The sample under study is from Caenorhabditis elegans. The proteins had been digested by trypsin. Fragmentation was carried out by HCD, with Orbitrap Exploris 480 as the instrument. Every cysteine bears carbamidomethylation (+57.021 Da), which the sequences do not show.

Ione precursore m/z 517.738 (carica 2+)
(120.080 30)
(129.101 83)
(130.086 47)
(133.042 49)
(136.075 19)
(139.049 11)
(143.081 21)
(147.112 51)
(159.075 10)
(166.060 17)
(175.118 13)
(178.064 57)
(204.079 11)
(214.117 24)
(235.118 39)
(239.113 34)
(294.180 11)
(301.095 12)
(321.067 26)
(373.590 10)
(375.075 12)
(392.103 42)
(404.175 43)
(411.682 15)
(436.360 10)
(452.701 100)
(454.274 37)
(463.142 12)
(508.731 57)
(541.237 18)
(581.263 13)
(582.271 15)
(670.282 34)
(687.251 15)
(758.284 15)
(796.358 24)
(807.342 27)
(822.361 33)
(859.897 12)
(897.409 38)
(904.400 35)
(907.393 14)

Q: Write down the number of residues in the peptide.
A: The peptide is 8 residues long.

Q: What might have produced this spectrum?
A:
  HTVDQCFK - 99%

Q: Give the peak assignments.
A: {"y1+ +K": 147.112, "y2+ +F": 294.180, "y4+ +QC": 582.271, "y6+ +VD": 796.358, "y7+ +T": 897.409, "b2+ +HT": 239.113, "b5+ +VDQ": 581.263, "y1-H2O+": 129.101, "y1-NH3+": 130.086, "parent-H2O++": 508.731, "immonium F": 120.080, "immonium C(cam)": 133.042}

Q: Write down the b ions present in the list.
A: b2 and b5.

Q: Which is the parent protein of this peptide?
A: Ribonuclease H (CELE_Y6D1A.1, Q9U1S8), residues 459 to 466.